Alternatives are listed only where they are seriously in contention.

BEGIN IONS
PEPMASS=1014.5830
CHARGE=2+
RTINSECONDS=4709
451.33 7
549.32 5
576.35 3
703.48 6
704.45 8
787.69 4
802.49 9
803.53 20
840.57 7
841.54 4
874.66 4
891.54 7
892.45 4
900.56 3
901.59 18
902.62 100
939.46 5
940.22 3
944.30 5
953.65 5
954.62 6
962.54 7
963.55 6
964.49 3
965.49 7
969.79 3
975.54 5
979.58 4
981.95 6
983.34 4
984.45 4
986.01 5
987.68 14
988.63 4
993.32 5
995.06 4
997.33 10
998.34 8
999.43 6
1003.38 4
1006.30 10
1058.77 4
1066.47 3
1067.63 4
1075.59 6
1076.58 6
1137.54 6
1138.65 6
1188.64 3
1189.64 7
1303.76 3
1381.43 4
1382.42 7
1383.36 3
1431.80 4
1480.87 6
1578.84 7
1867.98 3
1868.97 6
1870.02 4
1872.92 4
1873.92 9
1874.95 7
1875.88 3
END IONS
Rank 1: [TMTpro]-EDQTLALLNQFK[TMTpro]
P(correct): 90%
PTMs: a TMTpro tag on the N-terminus and a TMTpro tag on K12; Molecular formula: C79[13C]14H152N18[15N]4O27; Precursor error: -1.7 ppm; Bond coverage: 6 of 11; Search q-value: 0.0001; Protein: Spliceosome-associated protein CWC27 homolog (CWC27, Q6UX04); Residues: 382-393; Residues whose order the peaks leave open: E1-D2, Q3-L5, N9-F11
Identified fragments:
mz,ion
962.54,b6
451.33,y1
891.54,b5
840.57,y4
1075.59,b7
963.55,b6 M+1
549.32,b2
953.65,y5
841.54,y4 M+1
892.45,b5 M+1
1188.64,b8

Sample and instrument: The material is from Homo sapiens. HEK293T cells were subjected to Torin1 treatment or withdrawal of single amino acids, and newly synthesized proteins were labelled with azidohomoalanine, enriched on streptavidin and quantified by TMTpro 16plex. Sample details: strain: HEK293T; material: cultured cells; extract: AHA-labelled newly synthesized proteins, streptavidin enrichment. Digestion of the proteins employed trypsin. Acquisition: CID on Orbitrap Fusion Lumos. The fragment scans are low resolution (about ±0.5 m/z).